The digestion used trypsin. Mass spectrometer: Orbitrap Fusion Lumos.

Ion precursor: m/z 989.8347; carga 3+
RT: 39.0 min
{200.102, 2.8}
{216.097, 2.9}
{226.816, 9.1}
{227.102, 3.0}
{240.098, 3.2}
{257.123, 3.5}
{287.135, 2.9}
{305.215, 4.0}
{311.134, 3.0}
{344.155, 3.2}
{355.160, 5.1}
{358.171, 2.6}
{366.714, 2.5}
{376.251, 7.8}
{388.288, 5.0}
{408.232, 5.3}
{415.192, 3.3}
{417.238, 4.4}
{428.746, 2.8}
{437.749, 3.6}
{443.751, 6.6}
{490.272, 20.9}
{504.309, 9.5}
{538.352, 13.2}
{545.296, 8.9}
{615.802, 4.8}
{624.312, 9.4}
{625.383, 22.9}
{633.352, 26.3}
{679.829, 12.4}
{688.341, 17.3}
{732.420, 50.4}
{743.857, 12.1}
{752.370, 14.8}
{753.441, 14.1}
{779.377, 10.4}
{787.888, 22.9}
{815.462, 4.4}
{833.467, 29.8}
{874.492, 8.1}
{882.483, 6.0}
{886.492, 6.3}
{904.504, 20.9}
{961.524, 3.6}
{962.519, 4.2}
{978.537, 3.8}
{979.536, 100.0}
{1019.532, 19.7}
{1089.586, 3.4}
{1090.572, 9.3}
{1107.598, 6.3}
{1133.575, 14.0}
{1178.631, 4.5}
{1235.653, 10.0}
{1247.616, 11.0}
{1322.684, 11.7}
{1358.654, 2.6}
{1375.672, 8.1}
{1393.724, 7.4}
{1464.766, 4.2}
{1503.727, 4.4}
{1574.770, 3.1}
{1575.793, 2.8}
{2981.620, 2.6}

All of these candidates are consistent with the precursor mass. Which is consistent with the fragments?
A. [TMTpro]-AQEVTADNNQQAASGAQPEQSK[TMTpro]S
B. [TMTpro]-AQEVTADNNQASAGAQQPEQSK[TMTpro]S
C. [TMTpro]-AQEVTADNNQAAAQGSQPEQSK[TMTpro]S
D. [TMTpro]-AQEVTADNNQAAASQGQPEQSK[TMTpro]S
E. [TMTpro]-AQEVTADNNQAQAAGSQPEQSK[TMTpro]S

A

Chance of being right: 0.99
Peaks accounted for: int. QA (200.102); int. QS (216.097); int. PE (227.102); int. QQ (257.123); int. AASG (287.135); whole tag (305.215); int. SGAQ (344.155); int. QPE (355.160); int. QAAS (358.171); b1 (376.251); y6++ (490.272); b2 (504.309); y2 (538.352); y7-H2O++ (545.296); y3 (625.383); b3 (633.352); b4 (732.420); y4 (753.441); b5-H2O (815.462); b5 (833.467); int. PEQSK[TMTpro] (874.492); y5 (882.483); b6-H2O (886.492); b6 (904.504); y6-H2O (961.524); y6-NH3 (962.519); y6 (979.536); b7 (1019.532); y7-H2O (1089.586); y7-NH3 (1090.572); y7 (1107.598); b8 (1133.575); y8 (1178.631); y9 (1235.653); b9 (1247.616); y10 (1322.684); b10-NH3 (1358.654); b10 (1375.672); y11 (1393.724); y12 (1464.766); b11 (1503.727); b12 (1574.770); y13-NH3 (1575.793)